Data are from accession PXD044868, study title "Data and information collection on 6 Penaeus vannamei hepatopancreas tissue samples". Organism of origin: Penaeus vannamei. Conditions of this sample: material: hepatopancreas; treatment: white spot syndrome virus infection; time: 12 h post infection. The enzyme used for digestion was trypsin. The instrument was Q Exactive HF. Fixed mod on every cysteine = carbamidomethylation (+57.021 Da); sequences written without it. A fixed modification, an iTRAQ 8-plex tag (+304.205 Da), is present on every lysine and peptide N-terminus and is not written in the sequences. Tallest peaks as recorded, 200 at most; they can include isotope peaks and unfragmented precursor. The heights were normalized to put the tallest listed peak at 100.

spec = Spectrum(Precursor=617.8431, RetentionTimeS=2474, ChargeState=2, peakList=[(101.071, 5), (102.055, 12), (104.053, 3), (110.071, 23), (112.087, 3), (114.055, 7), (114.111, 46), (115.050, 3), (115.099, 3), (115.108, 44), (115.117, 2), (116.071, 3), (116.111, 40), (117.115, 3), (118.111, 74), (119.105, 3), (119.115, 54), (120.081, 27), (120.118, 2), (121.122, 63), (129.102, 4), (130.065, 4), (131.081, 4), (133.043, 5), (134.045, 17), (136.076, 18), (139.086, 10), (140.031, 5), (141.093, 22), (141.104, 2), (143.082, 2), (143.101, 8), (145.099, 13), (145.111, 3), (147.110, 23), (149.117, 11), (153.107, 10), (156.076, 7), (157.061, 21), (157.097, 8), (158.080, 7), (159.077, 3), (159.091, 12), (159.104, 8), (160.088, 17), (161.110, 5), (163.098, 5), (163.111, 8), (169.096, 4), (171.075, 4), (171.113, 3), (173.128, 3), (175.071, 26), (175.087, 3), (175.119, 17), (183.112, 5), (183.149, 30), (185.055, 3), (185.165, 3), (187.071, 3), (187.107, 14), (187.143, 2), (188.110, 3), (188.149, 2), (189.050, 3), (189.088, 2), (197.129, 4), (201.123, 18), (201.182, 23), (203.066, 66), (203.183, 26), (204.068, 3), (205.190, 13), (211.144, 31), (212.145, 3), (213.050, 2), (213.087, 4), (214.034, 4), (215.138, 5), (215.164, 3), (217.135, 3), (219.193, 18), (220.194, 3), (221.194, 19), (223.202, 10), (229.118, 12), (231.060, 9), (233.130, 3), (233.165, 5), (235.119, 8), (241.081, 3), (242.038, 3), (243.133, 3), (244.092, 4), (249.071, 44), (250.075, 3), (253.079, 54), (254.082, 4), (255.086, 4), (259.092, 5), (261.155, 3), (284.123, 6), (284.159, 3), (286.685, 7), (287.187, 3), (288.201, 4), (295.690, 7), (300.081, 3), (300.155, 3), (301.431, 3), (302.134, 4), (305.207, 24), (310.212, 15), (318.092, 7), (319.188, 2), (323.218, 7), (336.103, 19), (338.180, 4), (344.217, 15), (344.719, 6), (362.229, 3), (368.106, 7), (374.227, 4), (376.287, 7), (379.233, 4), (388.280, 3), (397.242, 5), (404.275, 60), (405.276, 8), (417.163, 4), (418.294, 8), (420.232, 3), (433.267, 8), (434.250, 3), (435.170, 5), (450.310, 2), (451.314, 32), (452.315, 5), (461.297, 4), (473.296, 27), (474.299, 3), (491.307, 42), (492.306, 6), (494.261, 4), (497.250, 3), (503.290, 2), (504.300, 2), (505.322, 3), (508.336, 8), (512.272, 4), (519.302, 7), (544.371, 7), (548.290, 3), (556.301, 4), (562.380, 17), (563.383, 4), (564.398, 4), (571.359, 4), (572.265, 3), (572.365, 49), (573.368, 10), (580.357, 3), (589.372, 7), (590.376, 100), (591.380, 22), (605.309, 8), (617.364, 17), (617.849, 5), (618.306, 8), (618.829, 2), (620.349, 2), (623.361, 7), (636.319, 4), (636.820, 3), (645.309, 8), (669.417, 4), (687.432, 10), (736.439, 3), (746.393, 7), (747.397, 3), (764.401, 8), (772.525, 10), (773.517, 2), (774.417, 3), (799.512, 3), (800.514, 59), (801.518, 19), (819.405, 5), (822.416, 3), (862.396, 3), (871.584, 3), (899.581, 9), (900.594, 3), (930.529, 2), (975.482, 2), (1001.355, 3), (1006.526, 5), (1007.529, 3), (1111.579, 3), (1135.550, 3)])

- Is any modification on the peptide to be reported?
  None to report.

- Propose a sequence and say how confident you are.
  {"VSVPIVSDD": "99%"}

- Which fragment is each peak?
  114.111 (reporter), 115.108 (reporter), 115.117 (reporter), 116.111 (reporter), 117.115 (reporter), 118.111 (reporter), 119.105 (reporter), 119.115 (reporter), 120.118 (reporter), 121.122 (reporter), 134.045 (y1), 231.060 (y2-18), 249.071 (y2), 250.075 (y2 13C), 284.123 (int VSD-18), 284.159 (int SVP), 302.134 (int VSD), 310.212 (int VPI), 318.092 (y3-18), 336.103 (y3), 376.287 (a1), 397.242 (int SVPI), 404.275 (b1), 405.276 (b1 13C), 417.163 (y4-18), 435.170 (y4), 473.296 (b2-18), 474.299 (b2-18 13C), 491.307 (b2), 492.306 (b2 13C), 512.272 (int PIVSD), 562.380 (a3), 563.383 (a3 13C), 572.365 (b3-18), 573.368 (b3-18 13C), 590.376 (b3), 591.380 (b3 13C), 645.309 (y6), 669.417 (b4-18), 687.432 (b4), 800.514 (b5), 801.518 (b5 13C), 871.584 (a6), 899.581 (b6)

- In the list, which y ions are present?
  y1, y2, y3, y4 and y6.

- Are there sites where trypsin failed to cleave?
  There are none.